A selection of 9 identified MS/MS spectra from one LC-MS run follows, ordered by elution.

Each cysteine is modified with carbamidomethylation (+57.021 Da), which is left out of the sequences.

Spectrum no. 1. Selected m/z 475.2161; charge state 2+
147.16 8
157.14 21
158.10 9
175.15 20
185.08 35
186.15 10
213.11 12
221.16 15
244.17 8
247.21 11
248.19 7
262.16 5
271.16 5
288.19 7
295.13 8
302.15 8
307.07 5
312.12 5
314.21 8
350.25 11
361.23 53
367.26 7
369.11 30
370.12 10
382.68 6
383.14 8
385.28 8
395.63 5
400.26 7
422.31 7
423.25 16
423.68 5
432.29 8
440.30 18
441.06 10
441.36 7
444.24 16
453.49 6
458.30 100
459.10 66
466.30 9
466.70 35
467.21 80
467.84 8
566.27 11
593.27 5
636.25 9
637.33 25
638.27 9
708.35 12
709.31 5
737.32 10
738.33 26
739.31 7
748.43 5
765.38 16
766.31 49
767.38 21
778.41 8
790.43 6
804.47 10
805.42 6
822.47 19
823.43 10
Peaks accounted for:
- y1, 147.16
- a2, 157.14
- b2, 185.08
- y2, 307.07
- b3, 314.21
- b4-H2O, 367.26
- y6++, 383.14
- b4, 385.28
- parent-H2O++, 466.70
- y5, 636.25
- y6-NH3, 748.43
- y6, 765.38
Top candidate: ALEAEECK
P(correct): 0.90
Runners-up: none
Chemical formula: C38H64N10O16S | Theoretical neutral mass: 948.4222 Da | Neutral mass: 948.418 Da

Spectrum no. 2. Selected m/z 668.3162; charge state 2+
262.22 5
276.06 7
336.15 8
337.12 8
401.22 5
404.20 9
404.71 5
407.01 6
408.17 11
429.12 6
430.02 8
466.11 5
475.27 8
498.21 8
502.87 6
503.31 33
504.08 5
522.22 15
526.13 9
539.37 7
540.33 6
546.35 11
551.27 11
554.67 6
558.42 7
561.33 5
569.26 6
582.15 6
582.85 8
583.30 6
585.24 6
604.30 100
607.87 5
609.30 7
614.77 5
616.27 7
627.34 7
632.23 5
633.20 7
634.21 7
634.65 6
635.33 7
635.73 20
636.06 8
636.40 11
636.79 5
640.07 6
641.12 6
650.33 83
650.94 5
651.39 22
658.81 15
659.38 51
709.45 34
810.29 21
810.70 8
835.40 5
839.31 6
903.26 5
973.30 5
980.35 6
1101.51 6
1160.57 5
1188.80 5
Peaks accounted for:
- a5, 498.21
- b5, 526.13
- y11++, 551.27
- b6-H2O, 609.30
- b6, 627.34
- parent-H2O++, 659.38
- y7, 709.45
- y8, 810.29
- y11, 1101.51
Top candidate: YAAGYTPAAGEHK
P(correct): 0.90
Runners-up: none
Chemical formula: C60H86N16O19 | Theoretical neutral mass: 1334.6255 Da | Neutral mass: 1334.618 Da

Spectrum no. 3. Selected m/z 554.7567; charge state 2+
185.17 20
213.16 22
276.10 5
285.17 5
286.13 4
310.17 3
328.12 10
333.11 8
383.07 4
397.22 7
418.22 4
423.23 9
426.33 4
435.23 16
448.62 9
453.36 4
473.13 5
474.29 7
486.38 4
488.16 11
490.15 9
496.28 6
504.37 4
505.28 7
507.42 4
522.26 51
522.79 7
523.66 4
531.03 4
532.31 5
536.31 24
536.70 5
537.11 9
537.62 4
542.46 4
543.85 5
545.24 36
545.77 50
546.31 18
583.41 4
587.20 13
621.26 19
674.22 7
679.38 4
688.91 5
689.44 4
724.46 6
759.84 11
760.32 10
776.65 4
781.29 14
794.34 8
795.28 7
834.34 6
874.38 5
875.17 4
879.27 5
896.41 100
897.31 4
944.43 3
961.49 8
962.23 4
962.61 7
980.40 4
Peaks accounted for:
- a2, 185.17
- b2, 213.16
- b3-H2O, 310.17
- b3, 328.12
- y3-NH3, 418.22
- y3, 435.23
- y7++, 448.62
- b4, 488.16
- y4, 522.26
- parent-H2O++, 545.77
- b5, 587.20
- y5, 621.26
- b6, 674.22
- y6, 781.29
- b7, 834.34
- y7-NH3, 879.27
- y7, 896.41
- y7 13C, 897.31
- b8-H2O, 944.43
Top candidate: VLDCVSCQK
P(correct): 0.99
Runners-up: none
Chemical formula: C44H77N13O16S2 | Theoretical neutral mass: 1107.5053 Da | Neutral mass: 1107.499 Da

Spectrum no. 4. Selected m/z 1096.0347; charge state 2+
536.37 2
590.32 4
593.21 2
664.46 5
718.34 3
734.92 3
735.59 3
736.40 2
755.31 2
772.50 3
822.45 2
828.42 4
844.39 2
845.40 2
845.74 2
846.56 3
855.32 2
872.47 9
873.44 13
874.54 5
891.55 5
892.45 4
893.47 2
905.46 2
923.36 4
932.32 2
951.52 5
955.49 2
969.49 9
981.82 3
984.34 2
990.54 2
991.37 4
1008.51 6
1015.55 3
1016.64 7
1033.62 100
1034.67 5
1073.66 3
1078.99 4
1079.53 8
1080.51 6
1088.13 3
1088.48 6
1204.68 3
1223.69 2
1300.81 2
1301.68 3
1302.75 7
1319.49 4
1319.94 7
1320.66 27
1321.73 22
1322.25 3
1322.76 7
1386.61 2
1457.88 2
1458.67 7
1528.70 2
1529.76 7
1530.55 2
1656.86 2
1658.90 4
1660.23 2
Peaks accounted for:
- y6, 590.32
- b6, 664.46
- b7-NH3, 718.34
- b8, 872.47
- y9-H2O, 873.44
- y9, 891.55
- b9-H2O, 951.52
- b9, 969.49
- y12-H2O, 1204.68
- y13-H2O, 1301.68
- y13-NH3, 1302.75
- y16, 1656.86
Top candidate: VIANHEAHPSEDSLTATTAAR
P(correct): 0.90
Runners-up: none
Chemical formula: C91H147N29O34 | Theoretical neutral mass: 2190.0665 Da | Neutral mass: 2190.055 Da

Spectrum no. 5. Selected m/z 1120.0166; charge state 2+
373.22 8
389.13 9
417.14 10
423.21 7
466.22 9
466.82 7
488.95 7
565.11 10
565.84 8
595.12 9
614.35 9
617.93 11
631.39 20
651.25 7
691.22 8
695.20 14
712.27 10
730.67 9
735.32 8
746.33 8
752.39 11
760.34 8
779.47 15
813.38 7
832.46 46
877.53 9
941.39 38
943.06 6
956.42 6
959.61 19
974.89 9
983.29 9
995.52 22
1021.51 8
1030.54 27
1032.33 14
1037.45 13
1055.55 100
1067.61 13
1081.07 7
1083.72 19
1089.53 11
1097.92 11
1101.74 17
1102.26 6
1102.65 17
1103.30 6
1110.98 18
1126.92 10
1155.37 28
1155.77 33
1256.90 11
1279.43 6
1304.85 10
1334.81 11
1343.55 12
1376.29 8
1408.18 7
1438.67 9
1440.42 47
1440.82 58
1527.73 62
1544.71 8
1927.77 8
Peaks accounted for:
- y3, 466.22
- y6 or b7-NH3, 695.20
- b7, 712.27
- y7, 832.46
- b10, 983.29
- y20++, 1055.55
- parent-H2O++, 1110.98
- y10, 1155.77
- y12, 1343.55
- y13, 1440.82
- y14, 1527.73
- b15, 1544.71
Top candidate: ESGNNPISPSTPPEHASAYQR
P(correct): 0.90
Runners-up: none
Chemical formula: C94H143N29O35 | Theoretical neutral mass: 2238.0301 Da | Neutral mass: 2238.019 Da

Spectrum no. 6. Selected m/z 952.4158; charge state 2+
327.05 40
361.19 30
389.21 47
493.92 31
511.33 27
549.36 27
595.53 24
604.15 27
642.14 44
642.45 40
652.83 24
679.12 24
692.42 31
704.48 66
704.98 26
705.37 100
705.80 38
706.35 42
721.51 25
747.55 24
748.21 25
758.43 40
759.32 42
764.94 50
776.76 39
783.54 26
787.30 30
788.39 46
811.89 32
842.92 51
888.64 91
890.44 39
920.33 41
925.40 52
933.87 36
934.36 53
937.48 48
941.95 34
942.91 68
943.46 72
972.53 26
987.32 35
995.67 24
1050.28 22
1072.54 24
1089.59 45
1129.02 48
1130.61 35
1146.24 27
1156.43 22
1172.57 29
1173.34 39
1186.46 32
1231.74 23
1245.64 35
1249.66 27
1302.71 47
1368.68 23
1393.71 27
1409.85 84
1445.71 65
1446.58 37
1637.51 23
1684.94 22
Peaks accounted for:
- y3, 389.21
- y6, 642.14
- b7, 788.39
- parent-H2O++, 943.46
- y11-NH3, 1156.43
- y11, 1173.34
- y12, 1302.71
Top candidate: M(ox)QVNLEGDDEDGPVNQK
P(correct): 0.90
Runners-up: none
Chemical formula: C76H122N22O33S | Theoretical neutral mass: 1902.8265 Da | Neutral mass: 1902.817 Da

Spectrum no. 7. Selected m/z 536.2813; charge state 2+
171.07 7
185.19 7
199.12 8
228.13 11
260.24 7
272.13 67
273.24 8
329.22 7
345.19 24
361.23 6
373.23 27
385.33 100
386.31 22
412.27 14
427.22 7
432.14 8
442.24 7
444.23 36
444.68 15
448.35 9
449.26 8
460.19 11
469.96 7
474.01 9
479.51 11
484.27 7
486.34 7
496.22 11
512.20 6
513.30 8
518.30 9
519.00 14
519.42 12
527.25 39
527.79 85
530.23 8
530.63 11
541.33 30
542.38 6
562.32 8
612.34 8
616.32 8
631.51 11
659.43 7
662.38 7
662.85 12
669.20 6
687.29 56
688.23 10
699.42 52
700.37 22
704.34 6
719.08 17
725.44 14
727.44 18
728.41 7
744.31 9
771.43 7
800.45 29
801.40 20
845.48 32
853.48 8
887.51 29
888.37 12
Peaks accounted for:
- b2, 185.19
- y2, 272.13
- b3, 345.19
- y3, 385.33
- y3 13C, 386.31
- a4, 432.14
- b4-H2O, 442.24
- y8++, 444.23
- b4, 460.19
- y4, 484.27
- b5-H2O, 513.30
- parent-H2O++, 527.25
- y5, 541.33
- y5 13C, 542.38
- y6, 612.34
- a7, 659.43
- b7, 687.29
- b7 13C, 688.23
- y7, 727.44
- y7 13C, 728.41
- b8, 800.45
- y8, 887.51
- y8 13C, 888.37
Top candidate: ALCDAGVLPR
P(correct): 0.99
Runners-up: none
Chemical formula: C45H78N14O14S | Theoretical neutral mass: 1070.5543 Da | Neutral mass: 1070.548 Da

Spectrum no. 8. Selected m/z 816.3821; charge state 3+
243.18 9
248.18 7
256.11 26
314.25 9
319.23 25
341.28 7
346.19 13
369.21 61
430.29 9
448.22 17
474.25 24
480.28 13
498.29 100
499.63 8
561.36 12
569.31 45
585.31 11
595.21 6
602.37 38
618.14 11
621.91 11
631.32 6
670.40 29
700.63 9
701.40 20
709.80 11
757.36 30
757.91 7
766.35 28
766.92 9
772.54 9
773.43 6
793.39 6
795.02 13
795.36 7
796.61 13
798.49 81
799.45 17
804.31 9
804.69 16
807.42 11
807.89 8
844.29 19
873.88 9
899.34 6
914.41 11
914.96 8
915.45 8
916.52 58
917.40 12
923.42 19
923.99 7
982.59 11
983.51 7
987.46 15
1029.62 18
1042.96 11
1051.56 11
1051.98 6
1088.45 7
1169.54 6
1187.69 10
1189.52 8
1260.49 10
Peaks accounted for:
- y4, 346.19
- y5, 474.25
- y6-NH3 or y12-H2O++, 585.31
- b11++, 595.21
- y6, 602.37
- b6, 618.14
- b12-H2O++, 621.91
- y7, 701.40
- b14++, 709.80
- b15-H2O++, 757.36
- b15++, 766.35
- y16-H2O++, 793.39
- y8-NH3, 798.49
- y8-NH3 13C, 799.45
- b16-H2O++, 807.89
- b8, 844.29
- b17++, 873.88
- b18-H2O++, 914.41
- y9, 916.52
- y9 13C, 917.40
- b9-H2O or b18++, 923.42
- b19++, 987.46
- y10, 1029.62
- b20++, 1051.56
- b10, 1088.45
- y12-H2O, 1169.54
- y12, 1187.69
- b11, 1189.52
- b12, 1260.49
Top candidate: SGDKDDPEPFTAGTITNVQQGGGR
P(correct): 0.90
Runners-up: none
Chemical formula: C101H159N31O40 | Theoretical neutral mass: 2446.1361 Da | Neutral mass: 2446.124 Da

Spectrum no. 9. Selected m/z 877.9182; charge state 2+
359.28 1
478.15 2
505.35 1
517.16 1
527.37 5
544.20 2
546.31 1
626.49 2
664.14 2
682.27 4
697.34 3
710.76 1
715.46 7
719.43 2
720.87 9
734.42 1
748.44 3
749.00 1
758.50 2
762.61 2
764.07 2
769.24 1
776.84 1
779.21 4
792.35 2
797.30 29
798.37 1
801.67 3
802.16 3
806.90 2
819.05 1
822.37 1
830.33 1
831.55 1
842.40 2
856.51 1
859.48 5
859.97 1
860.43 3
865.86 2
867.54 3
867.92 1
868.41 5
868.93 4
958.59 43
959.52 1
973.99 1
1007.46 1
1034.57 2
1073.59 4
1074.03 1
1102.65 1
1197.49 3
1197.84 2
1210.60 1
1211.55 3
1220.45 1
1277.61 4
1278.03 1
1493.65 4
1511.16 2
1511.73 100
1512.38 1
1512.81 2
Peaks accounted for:
- y5-NH3, 527.37
- b7, 682.27
- y13++, 720.87
- y7, 748.44
- b8-H2O, 779.21
- b8, 797.30
- b8 13C, 798.37
- y15++, 806.90
- y16++, 842.40
- parent-H2O++, 868.93
- y9, 958.59
- y9 13C, 959.52
- y10, 1073.59
- b12, 1211.55
- y12, 1277.61
- b15-H2O, 1493.65
- b15, 1511.73
Top candidate: AAGDYGFDPLGFGKDPK
P(correct): 0.99
Runners-up: none
Chemical formula: C81H115N19O25 | Theoretical neutral mass: 1753.8312 Da | Neutral mass: 1753.822 Da

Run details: The sample is from Prymnesium parvum. Bottom-up label-free proteomics of the haptophyte alga Prymnesium parvum strain 12B1, aimed at finding tryptic peptides that confirm expression of the putative giant PKZILLA polyketide synthase proteins. One cell pellet was digested and injected three times as technical replicates. Sample details: strain: 12B1; material: lyophilized cell pellet; extract: tryptic peptides (urea/SDS lysate). Proteins were digested with trypsin. The peptide ions were fragmented by CID; the mass spectrometer was Orbitrap Fusion. MS2 resolution: low (0.5 m/z tolerance).